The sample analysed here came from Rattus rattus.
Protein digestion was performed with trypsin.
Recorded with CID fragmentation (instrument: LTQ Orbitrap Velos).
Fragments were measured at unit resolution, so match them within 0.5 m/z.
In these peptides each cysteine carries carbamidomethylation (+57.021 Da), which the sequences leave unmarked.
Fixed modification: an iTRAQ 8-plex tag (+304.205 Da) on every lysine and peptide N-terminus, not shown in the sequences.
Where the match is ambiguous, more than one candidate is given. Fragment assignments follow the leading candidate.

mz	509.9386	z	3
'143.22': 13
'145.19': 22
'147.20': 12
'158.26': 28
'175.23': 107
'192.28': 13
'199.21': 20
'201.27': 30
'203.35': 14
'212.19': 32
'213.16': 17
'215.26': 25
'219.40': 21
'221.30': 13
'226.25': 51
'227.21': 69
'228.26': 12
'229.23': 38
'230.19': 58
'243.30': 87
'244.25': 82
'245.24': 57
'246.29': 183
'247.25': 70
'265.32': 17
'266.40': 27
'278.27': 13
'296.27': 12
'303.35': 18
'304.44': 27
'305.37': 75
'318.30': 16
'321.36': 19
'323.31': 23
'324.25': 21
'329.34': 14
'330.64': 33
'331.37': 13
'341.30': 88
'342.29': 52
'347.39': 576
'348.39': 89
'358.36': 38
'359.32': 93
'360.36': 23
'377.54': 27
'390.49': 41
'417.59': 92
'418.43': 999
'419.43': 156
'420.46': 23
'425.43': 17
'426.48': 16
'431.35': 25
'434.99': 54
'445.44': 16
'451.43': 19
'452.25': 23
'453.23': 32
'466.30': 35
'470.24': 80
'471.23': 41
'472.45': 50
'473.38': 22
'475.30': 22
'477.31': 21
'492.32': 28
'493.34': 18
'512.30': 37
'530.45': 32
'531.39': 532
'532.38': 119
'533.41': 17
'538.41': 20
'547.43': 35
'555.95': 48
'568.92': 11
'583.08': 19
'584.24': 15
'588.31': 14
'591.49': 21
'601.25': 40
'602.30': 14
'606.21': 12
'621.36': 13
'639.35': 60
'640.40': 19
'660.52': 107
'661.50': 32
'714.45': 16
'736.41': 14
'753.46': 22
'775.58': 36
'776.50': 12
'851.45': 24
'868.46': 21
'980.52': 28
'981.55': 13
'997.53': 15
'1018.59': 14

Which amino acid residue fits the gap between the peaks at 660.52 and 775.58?
Between the peaks lies a gap of 115.06, matching aspartate (D), for which the residue mass is 115.03.

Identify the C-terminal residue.
The residue is arginine (R).

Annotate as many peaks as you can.
175.23 [y1] | 229.23 [y2-NH3] | 246.29 [y2] | 347.39 [y3] | 390.49 [a1] | 418.43 [b1] | 419.43 [b1 iso1] | 434.99 [y7++] | 492.32 [y4-H2O] | 531.39 [b2] | 532.38 [b2 iso1] | 555.95 [y9++] | 591.49 [b7++] | 639.35 [y5] | 640.40 [y5 iso1] | 660.52 [b3] | 661.50 [b3 iso1] | 753.46 [y6] | 775.58 [b4] | 776.50 [b4 iso1] | 868.46 [y7]

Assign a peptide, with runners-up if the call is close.
* LIEDNEYTAR - 0.85
* IIEDNEYTAR - 0.10
I/L variants: identical fragment masses.

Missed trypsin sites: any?
There are none.

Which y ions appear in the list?
y1, y2, y3, y5, y6, y7 and y9.

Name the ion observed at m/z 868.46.
The m/z 868.46 peak is y7, meaning the last 7 residues (DNEYTAR), charge 1+.

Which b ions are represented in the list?
b1, b2, b3, b4 and b7.